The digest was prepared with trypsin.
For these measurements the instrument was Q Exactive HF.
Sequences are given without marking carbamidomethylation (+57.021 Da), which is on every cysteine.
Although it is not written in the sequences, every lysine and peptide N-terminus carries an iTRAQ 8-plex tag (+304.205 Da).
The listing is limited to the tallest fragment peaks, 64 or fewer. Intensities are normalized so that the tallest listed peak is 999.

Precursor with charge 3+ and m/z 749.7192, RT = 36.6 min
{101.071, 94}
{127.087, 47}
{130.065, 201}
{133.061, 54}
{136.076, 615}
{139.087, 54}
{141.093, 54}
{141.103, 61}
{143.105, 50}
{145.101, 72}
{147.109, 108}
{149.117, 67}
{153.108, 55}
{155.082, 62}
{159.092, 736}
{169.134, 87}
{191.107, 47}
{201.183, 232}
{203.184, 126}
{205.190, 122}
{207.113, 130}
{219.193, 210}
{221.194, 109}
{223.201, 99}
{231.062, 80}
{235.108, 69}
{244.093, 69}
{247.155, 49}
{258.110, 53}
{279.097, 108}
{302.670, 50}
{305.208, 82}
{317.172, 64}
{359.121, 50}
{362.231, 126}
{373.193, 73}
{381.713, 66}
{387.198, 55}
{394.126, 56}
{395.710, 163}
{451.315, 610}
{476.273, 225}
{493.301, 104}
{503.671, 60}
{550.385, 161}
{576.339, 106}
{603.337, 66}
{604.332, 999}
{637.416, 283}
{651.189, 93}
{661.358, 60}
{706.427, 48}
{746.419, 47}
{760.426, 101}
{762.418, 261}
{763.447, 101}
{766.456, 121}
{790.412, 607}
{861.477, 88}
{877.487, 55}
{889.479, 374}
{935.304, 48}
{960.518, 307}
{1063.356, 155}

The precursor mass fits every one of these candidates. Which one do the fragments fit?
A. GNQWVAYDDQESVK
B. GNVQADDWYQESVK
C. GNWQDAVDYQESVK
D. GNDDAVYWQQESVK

Choice A, GNQWVAYDDQESVK. Ion types: b and y; matched: 10 for A, 7 for B, 7 for C and 6 for D.

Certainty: 0.99
Peak labels: 101.071 -> immonium Q, 136.076 -> immonium Y, 159.092 -> immonium W, 207.113 -> int. AY-CO, 231.062 -> int. DD, 235.108 -> int. AY, 244.093 -> int. DQ, 258.110 -> int. QE, 279.097 -> int. YD, 359.121 -> int. DDQ, 362.231 -> b1, 451.315 -> y1, 476.273 -> b2, 550.385 -> y2, 576.339 -> a3, 604.332 -> b3, 637.416 -> y3, 762.418 -> a4, 766.456 -> y4, 790.412 -> b4, 877.487 -> y5-NH3, 889.479 -> b5, 960.518 -> b6